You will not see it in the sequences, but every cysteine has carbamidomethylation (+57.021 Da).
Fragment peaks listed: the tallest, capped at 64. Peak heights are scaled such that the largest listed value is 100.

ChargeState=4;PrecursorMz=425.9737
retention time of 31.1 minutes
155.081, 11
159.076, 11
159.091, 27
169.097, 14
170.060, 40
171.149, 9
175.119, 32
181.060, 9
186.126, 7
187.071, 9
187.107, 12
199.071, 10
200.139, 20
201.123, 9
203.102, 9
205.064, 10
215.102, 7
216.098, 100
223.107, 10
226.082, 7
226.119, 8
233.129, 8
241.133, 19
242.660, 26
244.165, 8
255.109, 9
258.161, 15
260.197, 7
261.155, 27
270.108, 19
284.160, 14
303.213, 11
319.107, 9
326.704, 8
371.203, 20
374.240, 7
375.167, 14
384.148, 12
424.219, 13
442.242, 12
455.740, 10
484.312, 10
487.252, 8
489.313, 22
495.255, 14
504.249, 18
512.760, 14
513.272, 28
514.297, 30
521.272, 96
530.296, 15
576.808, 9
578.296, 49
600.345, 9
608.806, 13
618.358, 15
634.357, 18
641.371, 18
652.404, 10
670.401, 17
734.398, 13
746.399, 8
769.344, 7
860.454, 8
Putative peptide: RVDAAKPGDNVGM[Oxidation]NIK
Chance of being right: 0.99
Other contenders: nothing close
Modifications: oxidation on M13
Order not shown by the fragments: R1-D3, P7-D9, I15-K16
What each peak is:
| m/z | ion |
|---|---|
| 260.197 | y2 |
| 270.108 | internal PGD |
| 319.107 | internal GM[Oxidation]N |
| 371.203 | b3 |
| 374.240 | y3 |
| 375.167 | internal M[Oxidation]NI |
| 384.148 | internal PGDN |
| 442.242 | b4 |
| 455.740 | b9(2+) |
| 504.249 | y4-NH3 |
| 512.760 | b10(2+) |
| 513.272 | b5 |
| 514.297 | y5-CH4SO |
| 521.272 | y4 |
| 578.296 | y5 |
| 641.371 | b6 |

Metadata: Enzymatic digestion was performed using trypsin. The data come from Q Exactive.